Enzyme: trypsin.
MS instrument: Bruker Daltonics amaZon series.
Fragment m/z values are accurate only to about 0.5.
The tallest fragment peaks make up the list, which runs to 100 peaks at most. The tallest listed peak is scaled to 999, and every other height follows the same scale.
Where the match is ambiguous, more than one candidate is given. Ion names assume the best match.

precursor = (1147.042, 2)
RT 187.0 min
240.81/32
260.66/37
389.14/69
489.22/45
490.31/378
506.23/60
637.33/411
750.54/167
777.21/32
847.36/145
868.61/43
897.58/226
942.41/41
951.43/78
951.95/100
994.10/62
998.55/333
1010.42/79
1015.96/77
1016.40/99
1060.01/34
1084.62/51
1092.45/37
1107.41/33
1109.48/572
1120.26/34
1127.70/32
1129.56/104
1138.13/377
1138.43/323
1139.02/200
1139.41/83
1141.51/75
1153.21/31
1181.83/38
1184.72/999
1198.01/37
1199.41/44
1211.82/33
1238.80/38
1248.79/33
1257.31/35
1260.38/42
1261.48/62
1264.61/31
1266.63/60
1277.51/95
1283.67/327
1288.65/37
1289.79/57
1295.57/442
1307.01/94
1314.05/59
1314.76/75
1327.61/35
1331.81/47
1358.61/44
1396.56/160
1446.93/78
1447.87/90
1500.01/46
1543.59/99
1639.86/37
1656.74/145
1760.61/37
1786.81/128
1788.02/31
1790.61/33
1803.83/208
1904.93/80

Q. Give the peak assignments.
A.
389.14 → y3
490.31 → y4
637.33 → y5
750.54 → y6
897.58 → y7
998.55 → y8
1127.70 → y9
1184.72 → y10
1283.67 → y11
951.95 → y16++
1016.40 → y17++
506.23 → b4
847.36 → b7
1010.42 → b8
1109.48 → b9
1295.57 → b11
1396.56 → b12
1543.59 → b13
1656.74 → b14
1803.83 → b15
1904.93 → b16
1266.63 → y11-NH3
489.22 → b4-NH3
1092.45 → b9-NH3
1277.51 → b11-H2O
1639.86 → b14-NH3
1786.81 → b15-NH3
1138.13 → p-H2O++

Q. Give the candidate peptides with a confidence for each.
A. YVENPEDYVGETFLFTITR
Estimated probability: 0.99

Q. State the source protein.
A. RNA binding S1 domain protein (dsmv_2230, S7TWH3), residues 151 to 169.